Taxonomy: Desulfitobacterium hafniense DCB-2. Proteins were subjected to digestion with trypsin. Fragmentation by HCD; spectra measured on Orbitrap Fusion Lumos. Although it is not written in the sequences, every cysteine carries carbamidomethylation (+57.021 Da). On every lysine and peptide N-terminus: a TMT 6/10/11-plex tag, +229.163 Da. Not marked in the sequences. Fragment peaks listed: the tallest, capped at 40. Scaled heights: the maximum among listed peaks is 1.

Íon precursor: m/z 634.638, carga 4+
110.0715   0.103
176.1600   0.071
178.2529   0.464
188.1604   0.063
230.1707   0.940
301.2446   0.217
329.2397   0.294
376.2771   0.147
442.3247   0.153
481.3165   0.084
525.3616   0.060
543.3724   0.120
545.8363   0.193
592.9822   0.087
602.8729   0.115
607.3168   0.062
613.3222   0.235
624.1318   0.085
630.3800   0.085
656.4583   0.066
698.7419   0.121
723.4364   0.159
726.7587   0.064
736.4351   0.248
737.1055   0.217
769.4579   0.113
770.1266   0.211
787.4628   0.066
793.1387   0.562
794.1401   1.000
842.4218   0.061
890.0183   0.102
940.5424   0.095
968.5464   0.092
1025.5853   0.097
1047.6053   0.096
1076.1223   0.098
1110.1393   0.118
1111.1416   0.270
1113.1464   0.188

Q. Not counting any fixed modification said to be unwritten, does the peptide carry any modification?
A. None to report.

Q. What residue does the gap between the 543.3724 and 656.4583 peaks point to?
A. Delta = 113.0859; match: leucine or isoleucine (L/I) (residue mass 113.0841).

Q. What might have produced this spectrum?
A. {"VITLTSEKDENNKK": "firm, 99%"}

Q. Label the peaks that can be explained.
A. [(376.2771, "y1"), (481.3165, "y4^2+"), (545.8363, "y5^2+"), (890.0183, "y9^2+"), (940.5424, "y10^2+"), (1047.6053, "y12^2+"), (698.7419, "y12^3+"), (736.4351, "y13^3+"), (329.2397, "b1"), (442.3247, "b2"), (543.3724, "b3"), (656.4583, "b4"), (723.4364, "b9^2+"), (525.3616, "b3-H2O"), (301.2446, "a1"), (630.3800, "prec-NH3^4+"), (230.1707, "cleaved tag")]

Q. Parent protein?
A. 4Fe-4S ferredoxin iron-sulfur binding domain protein (Dhaf_3746, B8FRK2), residues 62 to 75.